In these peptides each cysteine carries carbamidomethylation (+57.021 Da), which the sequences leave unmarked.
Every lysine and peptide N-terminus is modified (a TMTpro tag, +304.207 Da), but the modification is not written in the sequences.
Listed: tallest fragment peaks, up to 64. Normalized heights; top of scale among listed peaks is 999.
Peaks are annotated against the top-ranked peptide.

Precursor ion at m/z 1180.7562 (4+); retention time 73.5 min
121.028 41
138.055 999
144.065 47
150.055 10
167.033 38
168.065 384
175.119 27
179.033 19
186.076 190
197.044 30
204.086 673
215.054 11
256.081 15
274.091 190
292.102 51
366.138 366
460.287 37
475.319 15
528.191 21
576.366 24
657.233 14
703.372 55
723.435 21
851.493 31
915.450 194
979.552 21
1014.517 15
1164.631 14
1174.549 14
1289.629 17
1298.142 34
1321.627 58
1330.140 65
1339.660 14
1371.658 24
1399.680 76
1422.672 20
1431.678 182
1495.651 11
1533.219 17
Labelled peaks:
* 138.055 = HexNAc fragment oxonium
* 144.065 = HexNAc fragment oxonium
* 168.065 = HexNAc-2H2O oxonium
* 175.119 = y1+
* 186.076 = HexNAc-H2O oxonium
* 204.086 = HexNAc oxonium
* 366.138 = HexHexNAc oxonium
* 460.287 = y4+
* 475.319 = b2+
* 528.191 = Hex2HexNAc oxonium
* 576.366 = b3+
* 703.372 = y6+
* 723.435 = b4+
* 851.493 = b5+
* 915.450 = y8+
* 979.552 = b6+
* 1014.517 = y9+
* 1164.631 = b8+
* 1174.549 = y10+
* 1330.140 = Y0++
* 1431.678 = Y1++
* 1495.651 = y13+
* 1533.219 = Y2++
Ranking:
1) GLTFQQNASSM[Oxidation]CVPDQDTAIR plus an N-glycan near 2061 Da; its composition is open | 0.90
Precursor neutral mass: 4718.996 Da

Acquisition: The sample was prepared from Homo sapiens. Proteolysis was carried out with trypsin. Run on Orbitrap Exploris 480, fragmented with HCD.